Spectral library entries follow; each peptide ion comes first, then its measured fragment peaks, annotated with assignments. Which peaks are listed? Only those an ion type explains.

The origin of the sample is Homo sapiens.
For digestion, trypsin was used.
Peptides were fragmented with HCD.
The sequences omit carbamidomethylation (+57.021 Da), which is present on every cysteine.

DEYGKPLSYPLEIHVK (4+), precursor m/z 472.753
> 130.087 8 = y1-NH3;
> 136.076 100 = Imm-Y;
> 147.113 13 = y1;
> 183.149 37 = internal-PL-CO;
> 186.124 13 = internal-GK;
> 201.124 5 = internal-LS;
> 209.141 10 = internal-HV-CO;
> 211.144 21 = internal-PL;
> 215.139 8 = internal-LE-CO;
> 217.082 61 = a2;
> 237.135 17 = internal-HV;
> 243.134 6 = internal-LE;
> 245.077 26 = b2;
> 246.180 10 = y2;
> 251.151 11 = internal-IH;
> 280.167 7 = internal-PLS-H2O;
> 298.176 14 = internal-PLS;
> 340.187 15 = internal-PLE;
> 349.188 5 = internal-YGK;
> 350.219 8 = internal-IHV;
> 362.182 7 = internal-EIH-H2O;
> 380.193 20 = internal-EIH;
> 383.241 23 = y3;
> 418.256 28 = y7 2+;
> 453.270 6 = internal-PLEI;
> 461.240 9 = internal-PLSY;
> 479.262 9 = internal-EIHV;
> 496.325 20 = y4;
> 590.333 19 = internal-PLEIH;
> 607.360 6 = y5-H2O;
> 625.369 34 = y5;
> 689.402 11 = internal-PLEIHV;
> 738.452 27 = y6;
> 835.505 33 = y7
How sure: 99%

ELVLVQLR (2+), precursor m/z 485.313
> 158.094 2 = y1-NH3;
> 175.120 12 = y1;
> 185.166 14 = internal-LV-CO;
> 213.162 10 = internal-LV;
> 215.141 54 = a2;
> 225.126 11 = b2-H2O;
> 243.136 28 = b2;
> 288.205 12 = y2;
> 314.714 2 = y5 2+;
> 324.193 14 = b3-H2O;
> 342.205 9 = b3;
> 416.265 38 = y3;
> 437.279 3 = b4-H2O;
> 515.334 80 = y4;
> 628.420 100 = y5;
> 727.489 55 = y6
How sure: 99%

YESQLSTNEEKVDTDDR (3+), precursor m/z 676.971
> 216.098 44 = internal-SQ;
> 265.118 80 = a2;
> 290.146 55 = y2;
> 293.113 62 = b2;
> 506.217 14 = y4;
> 704.812 60 = y12 2+;
> 720.315 15 = y6;
> 761.355 35 = y13 2+;
> 848.410 19 = y7;
> 868.898 100 = y15 2+;
> 1106.485 15 = y9
How sure: 99%

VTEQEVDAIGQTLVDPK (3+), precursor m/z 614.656
> 101.072 14 = Imm-Q;
> 102.055 17 = Imm-E;
> 129.102 50 = y1-H2O;
> 130.086 16 = y1-NH3;
> 147.113 26 = y1;
> 173.128 17 = a2;
> 183.113 8 = b2-H2O;
> 201.123 20 = b2;
> 226.156 11 = y2-H2O;
> 244.165 100 = y2;
> 287.135 9 = internal-GQT;
> 357.175 3 = internal-QEV;
> 359.193 7 = y3;
> 571.342 8 = y5;
> 587.267 11 = b5;
> 672.395 16 = y6;
> 857.470 20 = y8;
> 985.481 3 = b9
How sure: 99%

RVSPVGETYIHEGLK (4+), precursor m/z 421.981
> 102.055 6 = Imm-E;
> 110.071 13 = Imm-H;
> 129.102 13 = y1-H2O;
> 130.086 9 = y1-NH3;
> 136.076 18 = Imm-Y;
> 147.113 15 = y1;
> 159.076 15 = internal-GE-CO;
> 167.080 3 = internal-SP-H2O;
> 185.093 3 = internal-SP;
> 187.071 18 = internal-GE;
> 220.634 4 = b4 2+;
> 256.176 10 = b2;
> 267.108 3 = internal-HE;
> 315.213 9 = a3;
> 317.217 9 = y3;
> 325.199 21 = b3-H2O;
> 343.208 100 = b3;
> 414.209 2 = internal-YIH;
> 430.235 3 = y7 2+;
> 437.216 3 = internal-IHEG;
> 446.264 5 = y4;
> 565.301 3 = y5-H2O;
> 573.788 4 = y10 2+;
> 583.317 17 = y5;
> 696.402 18 = y6;
> 859.464 9 = y7;
> 960.507 9 = y8
How sure: 99%

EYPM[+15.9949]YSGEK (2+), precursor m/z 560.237
> 102.055 5 = a1;
> 129.103 12 = y1-H2O;
> 130.087 9 = y1-NH3;
> 136.076 22 = Imm-Y;
> 147.113 15 = y1;
> 223.109 2 = internal-YS-CO;
> 245.096 11 = internal-PM[+15.9949];
> 251.105 1 = internal-YS;
> 258.144 1 = y2-H2O;
> 265.118 51 = a2;
> 275.103 4 = b2-H2O;
> 276.157 1 = y2;
> 293.114 4 = b2;
> 333.177 3 = y3;
> 372.155 3 = b3-H2O;
> 382.185 21 = y7-CH4SO 2+;
> 405.180 1 = y7-H2O 2+;
> 414.184 100 = y7 2+;
> 420.208 9 = y4;
> 495.718 2 = y8 2+;
> 552.216 1 = internal-PM[+15.9949]YSG;
> 583.273 18 = y5;
> 666.310 6 = y6-CH4SO;
> 730.306 11 = y6;
> 763.362 30 = y7-CH4SO;
> 809.345 1 = y7-H2O;
> 827.360 37 = y7
How sure: 99%